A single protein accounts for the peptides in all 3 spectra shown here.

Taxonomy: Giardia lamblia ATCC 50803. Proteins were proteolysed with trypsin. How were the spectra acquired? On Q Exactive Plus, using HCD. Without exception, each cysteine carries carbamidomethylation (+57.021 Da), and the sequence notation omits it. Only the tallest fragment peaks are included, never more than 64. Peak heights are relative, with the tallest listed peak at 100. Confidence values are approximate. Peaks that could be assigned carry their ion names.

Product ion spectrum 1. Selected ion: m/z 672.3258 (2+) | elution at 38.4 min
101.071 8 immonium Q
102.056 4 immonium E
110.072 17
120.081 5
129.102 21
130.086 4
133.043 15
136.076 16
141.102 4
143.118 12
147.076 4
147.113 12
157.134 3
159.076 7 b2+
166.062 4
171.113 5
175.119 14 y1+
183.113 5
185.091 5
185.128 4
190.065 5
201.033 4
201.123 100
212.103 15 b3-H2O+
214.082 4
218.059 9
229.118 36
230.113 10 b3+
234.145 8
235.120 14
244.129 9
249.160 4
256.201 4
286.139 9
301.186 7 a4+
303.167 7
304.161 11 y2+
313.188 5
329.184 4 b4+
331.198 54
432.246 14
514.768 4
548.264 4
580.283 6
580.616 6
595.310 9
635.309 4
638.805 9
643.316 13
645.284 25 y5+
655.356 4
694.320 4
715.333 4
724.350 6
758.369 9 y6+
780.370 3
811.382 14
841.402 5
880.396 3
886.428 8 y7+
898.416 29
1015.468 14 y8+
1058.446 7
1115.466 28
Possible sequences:
1) ASAVEQLPEDER, 0.99

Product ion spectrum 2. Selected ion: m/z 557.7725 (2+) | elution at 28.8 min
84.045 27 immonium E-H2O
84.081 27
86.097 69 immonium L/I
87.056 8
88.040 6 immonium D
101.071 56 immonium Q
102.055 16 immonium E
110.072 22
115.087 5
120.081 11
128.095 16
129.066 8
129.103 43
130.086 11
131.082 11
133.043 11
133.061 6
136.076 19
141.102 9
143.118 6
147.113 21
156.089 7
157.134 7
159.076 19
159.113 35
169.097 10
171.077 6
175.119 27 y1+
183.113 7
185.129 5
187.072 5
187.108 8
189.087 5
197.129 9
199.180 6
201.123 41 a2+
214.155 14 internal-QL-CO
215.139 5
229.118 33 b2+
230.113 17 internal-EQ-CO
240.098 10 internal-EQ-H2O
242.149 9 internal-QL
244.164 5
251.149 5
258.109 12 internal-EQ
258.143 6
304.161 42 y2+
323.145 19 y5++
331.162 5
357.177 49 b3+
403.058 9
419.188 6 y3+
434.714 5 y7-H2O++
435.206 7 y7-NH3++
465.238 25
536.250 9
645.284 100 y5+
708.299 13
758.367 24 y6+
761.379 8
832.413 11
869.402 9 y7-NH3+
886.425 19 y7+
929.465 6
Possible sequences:
1) VEQLPEDER, 0.99

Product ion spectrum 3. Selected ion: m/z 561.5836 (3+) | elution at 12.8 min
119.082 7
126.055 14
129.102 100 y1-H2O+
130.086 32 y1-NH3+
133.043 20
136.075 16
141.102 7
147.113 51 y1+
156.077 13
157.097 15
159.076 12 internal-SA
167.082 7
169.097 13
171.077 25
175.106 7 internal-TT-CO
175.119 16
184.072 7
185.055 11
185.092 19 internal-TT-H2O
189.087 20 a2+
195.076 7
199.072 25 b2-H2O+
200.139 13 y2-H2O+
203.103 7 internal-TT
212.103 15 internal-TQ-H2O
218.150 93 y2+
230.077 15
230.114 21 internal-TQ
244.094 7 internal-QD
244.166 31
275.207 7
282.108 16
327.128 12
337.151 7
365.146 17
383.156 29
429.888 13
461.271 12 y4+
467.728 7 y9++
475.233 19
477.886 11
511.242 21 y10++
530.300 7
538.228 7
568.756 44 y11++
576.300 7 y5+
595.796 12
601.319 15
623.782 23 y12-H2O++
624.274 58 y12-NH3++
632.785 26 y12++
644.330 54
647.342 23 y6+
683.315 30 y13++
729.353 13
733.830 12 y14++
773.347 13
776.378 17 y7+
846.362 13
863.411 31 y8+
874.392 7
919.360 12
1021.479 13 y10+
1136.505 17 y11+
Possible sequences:
1) ESTTQDSASEADKN[+0.9840]AK, 0.99

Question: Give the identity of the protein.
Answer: Uncharacterized protein (GL50803_0017055, A8BNT2, Giardia intestinalis).

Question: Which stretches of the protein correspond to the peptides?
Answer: ASAVEQLPEDER (9-20), VEQLPEDER (12-20), ESTTQDSASEADKNAK (65-80).

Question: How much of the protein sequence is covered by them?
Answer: Residues covered: 28; residues in the protein: 554; coverage: 5%.